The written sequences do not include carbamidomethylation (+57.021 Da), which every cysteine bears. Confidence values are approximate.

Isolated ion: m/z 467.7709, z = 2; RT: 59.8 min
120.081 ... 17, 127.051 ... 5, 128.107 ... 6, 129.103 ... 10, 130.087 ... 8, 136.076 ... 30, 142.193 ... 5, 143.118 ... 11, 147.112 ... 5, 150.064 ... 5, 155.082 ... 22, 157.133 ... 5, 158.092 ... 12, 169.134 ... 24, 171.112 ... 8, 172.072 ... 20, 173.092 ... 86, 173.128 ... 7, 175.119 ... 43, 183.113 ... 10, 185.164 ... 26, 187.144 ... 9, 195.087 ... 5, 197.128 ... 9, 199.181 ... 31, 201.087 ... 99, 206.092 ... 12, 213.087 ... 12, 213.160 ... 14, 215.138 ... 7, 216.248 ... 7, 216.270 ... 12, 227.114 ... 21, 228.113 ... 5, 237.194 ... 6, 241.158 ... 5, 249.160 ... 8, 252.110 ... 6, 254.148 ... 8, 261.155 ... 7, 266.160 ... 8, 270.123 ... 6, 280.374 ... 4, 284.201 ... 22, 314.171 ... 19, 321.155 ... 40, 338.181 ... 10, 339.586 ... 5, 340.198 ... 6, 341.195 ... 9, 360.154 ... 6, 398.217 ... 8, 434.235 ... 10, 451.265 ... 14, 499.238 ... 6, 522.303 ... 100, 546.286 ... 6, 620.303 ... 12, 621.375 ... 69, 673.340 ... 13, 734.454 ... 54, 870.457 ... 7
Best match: AELVALYR
Confidence: 99%
Molecular formula: C43H71N11O12; Monoisotopic mass: 933.5284 Da; Matched intensity: 60%; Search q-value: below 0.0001; Organism: Proteus mirabilis; Observed mass: 933.527 Da
Peak annotations: 136.08: Imm-Y, 143.12: int(VA-CO), 158.09: y(1)-NH3, 171.11: int(VA), 173.09: a(2), 175.12: y(1), 185.16: int(LV-CO), 201.09: b(2), 213.16: int(LV), 314.17: b(3), 321.16: y(2)-NH3, 338.18: y(2), 434.24: y(3)-NH3, 451.27: y(3), 522.30: y(4), 621.38: y(5), 734.45: y(6)

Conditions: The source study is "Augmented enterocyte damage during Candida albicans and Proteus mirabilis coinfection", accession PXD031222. Species listed for the study: Candida albicans and Proteus mirabilis HI4320. The sample: strain: HI4320; medium: KBM cell culture medium; treatment: none (unconditioned medium); time: 5 h. Digestion protease: trypsin. Data were collected on Q Exactive HF.